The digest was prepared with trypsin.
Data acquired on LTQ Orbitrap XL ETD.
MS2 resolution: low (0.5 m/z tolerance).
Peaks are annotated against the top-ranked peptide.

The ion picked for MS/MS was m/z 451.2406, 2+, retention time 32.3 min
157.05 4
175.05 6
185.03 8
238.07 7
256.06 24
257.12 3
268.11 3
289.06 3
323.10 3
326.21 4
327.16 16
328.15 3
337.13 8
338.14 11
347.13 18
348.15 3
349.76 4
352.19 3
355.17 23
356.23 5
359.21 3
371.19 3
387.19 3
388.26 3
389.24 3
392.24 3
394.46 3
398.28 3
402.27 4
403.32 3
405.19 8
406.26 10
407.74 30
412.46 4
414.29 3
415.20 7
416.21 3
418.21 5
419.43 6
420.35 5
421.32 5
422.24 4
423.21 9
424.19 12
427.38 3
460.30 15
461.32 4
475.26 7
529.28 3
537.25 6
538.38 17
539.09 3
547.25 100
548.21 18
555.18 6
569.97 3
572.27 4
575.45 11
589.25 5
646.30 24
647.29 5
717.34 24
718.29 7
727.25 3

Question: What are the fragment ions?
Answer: y1 +R at 175.05, y3 +GD at 347.13, y4 +I at 460.30, y5 +S at 547.25, y6 +V at 646.30, y7 +A at 717.34, y8²⁺ +P at 407.74, b2 +SP at 185.03, b3 +A at 256.06, b4 +V at 355.17, b6 +SI at 555.18, b8 +GD at 727.25, y5-H2O at 529.28, b3-H2O at 238.07, b4-H2O at 337.13, b5-H2O at 424.19, b6-H2O at 537.25, a4 at 327.16, b4 isotope at 356.23, y4 isotope at 461.32, y5 isotope at 548.21, y6 isotope at 647.29, y7 isotope at 718.29

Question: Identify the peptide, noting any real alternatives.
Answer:
1. SPAVSIGDR (confidence 0.99)

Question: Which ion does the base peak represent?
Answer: The ion y5 gives the peak at m/z 547.25; it corresponds to the last 5 residues (SIGDR), charge 1+.

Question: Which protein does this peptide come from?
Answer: RNA-binding protein (TCDM_02118, V5BX42), residues 324 to 332.